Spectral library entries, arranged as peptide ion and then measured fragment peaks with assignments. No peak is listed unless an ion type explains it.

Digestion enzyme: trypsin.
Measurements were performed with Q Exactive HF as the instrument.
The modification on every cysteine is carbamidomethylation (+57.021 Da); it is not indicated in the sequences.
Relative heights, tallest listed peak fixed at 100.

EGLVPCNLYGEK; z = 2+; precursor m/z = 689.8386
> (102.055 14) a1
> (129.102 51) y1-H2O
> (136.076 48) immonium Y
> (147.113 24) y1
> (187.071 66) b2
> (258.090 7) internal PC
> (272.160 18) a3
> (282.144 14) b3-H2O
> (300.155 83) b3
> (333.177 8) y3
> (372.133 18) internal PCN
> (485.217 15) internal PCNL
> (490.729 34) y8++
> (496.240 13) y4
> (609.326 2) y5
> (648.282 5) internal PCNLY
> (706.342 2) y6-NH3
> (723.367 7) y6
> (883.398 9) y7
> (963.425 2) y8-NH3
> (980.450 100) y8
> (1079.527 7) y9
Probability correct: 99%